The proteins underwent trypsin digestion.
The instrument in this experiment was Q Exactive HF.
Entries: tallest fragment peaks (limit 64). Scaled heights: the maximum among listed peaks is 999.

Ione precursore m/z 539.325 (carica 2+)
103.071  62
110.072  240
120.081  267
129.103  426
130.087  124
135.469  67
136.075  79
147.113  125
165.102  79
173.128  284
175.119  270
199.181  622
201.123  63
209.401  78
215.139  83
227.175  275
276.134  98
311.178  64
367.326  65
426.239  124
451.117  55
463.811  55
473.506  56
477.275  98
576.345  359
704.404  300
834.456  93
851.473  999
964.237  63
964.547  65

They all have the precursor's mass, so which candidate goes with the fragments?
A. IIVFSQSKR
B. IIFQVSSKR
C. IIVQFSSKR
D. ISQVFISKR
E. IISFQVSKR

Candidate B, IIFQVSSKR. The number of matched b and y ions is 5 for A, 8 for B, 6 for C, 3 for D and 5 for E.

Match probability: 99%
Explained peaks:
- 851.473: y7
- 199.181: a2
- 576.345: y5
- 704.404: y6
- 227.175: b2
- 175.119: y1
- 120.081: immonium F
- 426.239: y7(2+)
- 477.275: y4
- 276.134: FQ internal
- 964.547: y8